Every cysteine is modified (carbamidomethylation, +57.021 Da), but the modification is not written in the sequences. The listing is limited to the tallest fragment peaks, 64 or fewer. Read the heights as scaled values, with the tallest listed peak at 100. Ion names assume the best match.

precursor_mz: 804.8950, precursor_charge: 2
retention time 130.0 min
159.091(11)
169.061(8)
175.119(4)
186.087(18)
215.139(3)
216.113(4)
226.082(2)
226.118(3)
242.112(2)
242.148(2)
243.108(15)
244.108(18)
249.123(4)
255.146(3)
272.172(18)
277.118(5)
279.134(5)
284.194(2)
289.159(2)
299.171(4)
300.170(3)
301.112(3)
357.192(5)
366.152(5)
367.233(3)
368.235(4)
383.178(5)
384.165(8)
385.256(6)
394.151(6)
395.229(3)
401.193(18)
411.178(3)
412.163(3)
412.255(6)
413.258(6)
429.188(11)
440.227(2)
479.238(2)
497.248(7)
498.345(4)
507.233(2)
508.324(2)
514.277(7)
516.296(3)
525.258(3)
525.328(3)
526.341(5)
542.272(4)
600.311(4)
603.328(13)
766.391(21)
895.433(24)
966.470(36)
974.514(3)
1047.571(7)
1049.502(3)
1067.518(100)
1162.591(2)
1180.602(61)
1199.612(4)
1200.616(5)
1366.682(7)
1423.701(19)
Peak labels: y1 at 175.119; y2 at 272.172; y3 at 385.256; y4 at 516.296; y5 at 603.328; y6 at 766.391; y7 at 895.433; y8 at 966.470; y9 at 1067.518; y10 at 1180.602; y11 at 1366.682; y12 at 1423.701; b2 at 186.087; b3 at 243.108; b4 at 429.188; b5 at 542.272; y2-NH3 at 255.146; y9-H2O at 1049.502; y9-H2O++ at 525.258; y10-H2O at 1162.591; b2-NH3 at 169.061; b3-NH3 at 226.082; b4-H2O at 411.178; b4-NH3 at 412.163; a4 at 401.193; a5 at 514.277; int IT at 215.139; int GW-CO at 216.113; int GW at 244.108; int WI at 300.170; int GWI at 357.192; imm W at 159.091
Sequences that fit:
* GQGWITAEYSMLPR (confidence 0.99)
Explained intensity: 78%; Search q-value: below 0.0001; Protein's organism: Aquifex aeolicus

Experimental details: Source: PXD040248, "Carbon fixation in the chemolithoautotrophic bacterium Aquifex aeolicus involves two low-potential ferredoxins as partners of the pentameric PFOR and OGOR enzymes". The sample was taken from Aquifex aeolicus. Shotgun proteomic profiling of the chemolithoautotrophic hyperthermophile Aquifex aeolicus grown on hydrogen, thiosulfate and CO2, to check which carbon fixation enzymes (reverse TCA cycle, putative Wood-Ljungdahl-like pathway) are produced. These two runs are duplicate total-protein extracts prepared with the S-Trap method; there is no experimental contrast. The sample: strain: VF5; material: cells; medium: SME mineral medium with thiosulfate under H2/CO2; time: late exponential phase; extract: total protein extract (5% SDS), S-Trap digestion. Protein cleavage by trypsin. Fragmentation: HCD; instrument: Q Exactive.